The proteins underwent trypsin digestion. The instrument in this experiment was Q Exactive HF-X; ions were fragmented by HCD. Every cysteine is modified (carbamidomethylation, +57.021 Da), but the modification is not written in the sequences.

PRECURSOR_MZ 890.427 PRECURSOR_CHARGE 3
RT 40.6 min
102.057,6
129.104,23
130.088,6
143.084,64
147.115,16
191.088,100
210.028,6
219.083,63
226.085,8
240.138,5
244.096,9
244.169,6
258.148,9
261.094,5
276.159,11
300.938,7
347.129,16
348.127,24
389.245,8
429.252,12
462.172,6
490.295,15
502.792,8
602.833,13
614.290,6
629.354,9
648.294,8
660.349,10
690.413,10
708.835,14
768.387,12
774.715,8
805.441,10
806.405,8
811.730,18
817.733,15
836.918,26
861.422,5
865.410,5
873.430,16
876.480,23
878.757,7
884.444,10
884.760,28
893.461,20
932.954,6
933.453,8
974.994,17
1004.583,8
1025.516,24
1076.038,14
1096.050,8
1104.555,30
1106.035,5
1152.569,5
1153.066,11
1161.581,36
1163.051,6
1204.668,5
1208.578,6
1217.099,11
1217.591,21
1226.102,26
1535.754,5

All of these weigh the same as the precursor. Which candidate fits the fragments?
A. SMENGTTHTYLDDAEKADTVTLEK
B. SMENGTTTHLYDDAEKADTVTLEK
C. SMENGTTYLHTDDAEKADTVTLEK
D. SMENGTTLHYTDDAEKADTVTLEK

C, which is SMENGTTYLHTDDAEKADTVTLEK.

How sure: 0.99
What each peak is: a2 = 191.088, b2 = 219.083, y21^2 = 1161.581, y20^2 = 1104.555, y22^2 = 1226.102, y15^2 = 836.918, b3 = 348.127, y18^2 = 1025.516, y8 = 876.480, y1-H2O = 129.104, y22-NH3^2 = 1217.591, y16^2 = 893.461, y17^2 = 974.994, y1 = 147.115, y22^3 = 817.733, y4 = 490.295, y19^2 = 1076.038, y11^2 = 602.833, y14^2 = 768.387, y2 = 276.159, y22-H2O^2 = 1217.099, y21-NH3^2 = 1153.066, y12^2 = 660.349, y6 = 690.413, y7 = 805.441, y2-H2O = 258.148, int(EN) = 244.096, y3 = 389.245, y9^2 = 502.792, y20-NH3^2 = 1096.050, y9 = 1004.583, y21^3 = 774.715, int(EN-H2O) = 226.085, b4 = 462.172, Imm-E = 102.057, y1-NH3 = 130.088, y21-H2O^2 = 1152.569, y11 = 1204.668, y14 = 1535.754, int(ME) = 261.094